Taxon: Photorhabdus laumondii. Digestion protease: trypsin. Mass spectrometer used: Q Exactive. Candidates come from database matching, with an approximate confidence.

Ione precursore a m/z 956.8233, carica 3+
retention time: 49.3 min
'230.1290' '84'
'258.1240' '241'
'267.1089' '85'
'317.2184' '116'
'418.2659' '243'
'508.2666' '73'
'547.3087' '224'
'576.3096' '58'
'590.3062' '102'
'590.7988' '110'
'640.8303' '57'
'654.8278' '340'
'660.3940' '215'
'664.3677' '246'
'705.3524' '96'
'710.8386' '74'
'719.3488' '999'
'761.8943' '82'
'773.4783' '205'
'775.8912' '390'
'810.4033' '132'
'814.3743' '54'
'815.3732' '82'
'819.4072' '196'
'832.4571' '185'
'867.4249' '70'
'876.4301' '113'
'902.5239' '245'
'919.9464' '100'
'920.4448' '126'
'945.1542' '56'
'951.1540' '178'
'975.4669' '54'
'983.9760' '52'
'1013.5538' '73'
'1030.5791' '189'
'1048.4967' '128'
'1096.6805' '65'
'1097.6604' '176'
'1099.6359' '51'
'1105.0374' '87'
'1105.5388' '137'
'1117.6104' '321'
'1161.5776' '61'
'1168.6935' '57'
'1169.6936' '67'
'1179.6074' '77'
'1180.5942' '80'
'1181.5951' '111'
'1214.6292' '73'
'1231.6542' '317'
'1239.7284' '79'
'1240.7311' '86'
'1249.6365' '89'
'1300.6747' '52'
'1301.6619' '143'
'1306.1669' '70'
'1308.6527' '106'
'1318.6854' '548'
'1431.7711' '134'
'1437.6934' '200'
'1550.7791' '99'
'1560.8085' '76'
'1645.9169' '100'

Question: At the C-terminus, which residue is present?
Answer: Lysine [K].

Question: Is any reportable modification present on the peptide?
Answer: No, none.

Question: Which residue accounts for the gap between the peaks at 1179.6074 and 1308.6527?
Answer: The separation is 129.0453, consistent with glutamate (E) at residue mass 129.0426.

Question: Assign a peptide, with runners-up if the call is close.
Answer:
1) WAIHRPAPSYEELSNSQELLETGIK [98%]

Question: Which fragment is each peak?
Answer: a2 at 230.1290, b2 at 258.1240, y3 at 317.2184, y4 at 418.2659, b4 at 508.2666, y5 at 547.3087, b10^2 at 590.3062, b10^2+i at 590.7988, b11^2 at 654.8278, y6 at 660.3940, b5 at 664.3677, b12-NH3^2 at 710.8386, b12^2 at 719.3488, y7 at 773.4783, b13^2 at 775.8912, b14-H2O^2 at 810.4033, b14^2 at 819.4072, b7 at 832.4571, b15-H2O^2 at 867.4249, b15^2 at 876.4301, y8 at 902.5239, b16^2 at 919.9464, b16^2+i at 920.4448, prec-NH3^3 at 951.1540, b17-NH3^2 at 975.4669, b17^2 at 983.9760, y9-NH3 at 1013.5538, y9 at 1030.5791, b18^2 at 1048.4967, b19^2 at 1105.0374, b19^2+i at 1105.5388, y10 at 1117.6104, b20^2 at 1161.5776, b10 at 1179.6074, b10+i at 1180.5942, b10+2i at 1181.5951, y11-NH3 at 1214.6292, y11 at 1231.6542, y22^2 at 1249.6365, y12-H2O at 1300.6747, y12-NH3 at 1301.6619, y23^2 at 1306.1669, b11 at 1308.6527, y12 at 1318.6854, y13 at 1431.7711, b12 at 1437.6934, b13 at 1550.7791, y14 at 1560.8085

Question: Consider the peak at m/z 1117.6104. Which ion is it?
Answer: m/z 1117.6104 is labelled y10, which refers to the last 10 residues (SQELLETGIK), charge 1+.